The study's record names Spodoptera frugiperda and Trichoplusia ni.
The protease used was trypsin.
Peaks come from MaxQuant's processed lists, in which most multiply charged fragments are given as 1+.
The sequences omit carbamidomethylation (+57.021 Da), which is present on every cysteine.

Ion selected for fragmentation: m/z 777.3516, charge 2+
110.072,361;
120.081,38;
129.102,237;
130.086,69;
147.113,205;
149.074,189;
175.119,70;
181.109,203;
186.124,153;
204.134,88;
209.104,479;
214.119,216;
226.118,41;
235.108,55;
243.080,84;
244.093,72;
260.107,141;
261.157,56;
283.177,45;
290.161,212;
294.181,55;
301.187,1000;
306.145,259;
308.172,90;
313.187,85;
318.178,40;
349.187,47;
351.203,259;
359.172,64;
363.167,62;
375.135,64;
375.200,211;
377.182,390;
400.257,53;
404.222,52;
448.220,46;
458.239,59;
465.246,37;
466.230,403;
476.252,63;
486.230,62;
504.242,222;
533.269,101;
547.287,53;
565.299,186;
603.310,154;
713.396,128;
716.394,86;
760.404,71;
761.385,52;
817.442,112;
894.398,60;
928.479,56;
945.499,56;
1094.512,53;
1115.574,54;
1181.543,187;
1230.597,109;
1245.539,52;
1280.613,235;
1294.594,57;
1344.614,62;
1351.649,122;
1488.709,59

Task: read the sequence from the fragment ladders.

For precursor m/z 777.3516 and charge 2+: neutral mass 1552.689 Da.

The y series goes from the C-terminus, and its starting value is water plus a proton (19.018):
y1 147.113: +128.095 = K
y2 261.157: +114.044 = N
y3 318.178: +57.021 = G
y4 375.200: +57.022 = G
y5 504.242: +129.042 = E
y6 603.310: +99.068 = V
y7 716.394: +113.084 = L/I
y8 817.442: +101.048 = T
y9 945.499: +128.057 = Q
y? 1294.594: +349.095 = a gap that this step does not resolve
What is left from the last y ion to MH+: 259.10 = a gap, perhaps C(+57.02) + V, or M + Q

b series read N-terminus first; origin at a proton (1.007):
b2 260.107: +259.100 = a gap, perhaps C(+57.02) + V, or M + Q
b3 375.135: +115.028 = D

The complement of y 945.499 lies 234.07 from b 375.135: a gap, perhaps M(+15.99) + S

Together the steps give (259.100 Da)D(234.07 Da)QTLVEGGNK, with each open stretch written as its mass. Read L as L or I.

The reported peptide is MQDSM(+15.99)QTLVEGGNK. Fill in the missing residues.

259.100 Da is MQ, whose residues add up to 259.099.
234.07 Da is SM(+15.99), whose residues add up to 234.067.
Its calculated mass is 1552.686 Da, and the precursor gives 1552.689.

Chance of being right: 99%
Assignments:
129.102  y1-18
130.086  y1-17
147.113  y1
243.080  b2-17
260.107  b2
261.157  y2
318.178  y3
375.135  b3
375.200  y4
486.230  y5-18
504.242  y5
603.310  y6
716.394  y7
817.442  y8
928.479  y9-17
945.499  y9
1115.574  y11-64
1230.597  y12-64
1294.594  y12